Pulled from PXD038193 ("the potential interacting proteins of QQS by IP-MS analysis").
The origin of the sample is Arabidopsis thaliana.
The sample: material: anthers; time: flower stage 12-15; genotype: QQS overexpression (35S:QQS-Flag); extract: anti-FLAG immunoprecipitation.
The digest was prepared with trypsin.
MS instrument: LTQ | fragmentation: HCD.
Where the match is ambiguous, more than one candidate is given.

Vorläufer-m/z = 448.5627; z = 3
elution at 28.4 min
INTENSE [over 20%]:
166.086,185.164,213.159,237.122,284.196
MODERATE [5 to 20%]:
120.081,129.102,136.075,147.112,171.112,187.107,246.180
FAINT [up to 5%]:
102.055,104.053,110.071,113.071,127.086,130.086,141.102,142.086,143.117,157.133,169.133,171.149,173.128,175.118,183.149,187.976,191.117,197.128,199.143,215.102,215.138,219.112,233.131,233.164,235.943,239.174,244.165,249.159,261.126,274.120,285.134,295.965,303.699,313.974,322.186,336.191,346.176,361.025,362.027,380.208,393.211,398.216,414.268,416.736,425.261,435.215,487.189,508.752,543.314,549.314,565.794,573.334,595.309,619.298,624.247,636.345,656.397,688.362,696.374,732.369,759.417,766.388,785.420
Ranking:
* DVIFHHSFDVK (confidence 90%)
Modifications: none
Precursor mass error: -0.5 ppm
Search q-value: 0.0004
Measured neutral mass: 1342.666 Da
Fragment assignments:
mz,ion
147.112,y1
246.180,y2
595.309,y5
732.369,y6
435.215,y7^2+
508.752,y8^2+
215.102,b2
129.102,y1-H2O
130.086,y1-NH3
187.107,a2
110.071,imm. H
120.081,imm. F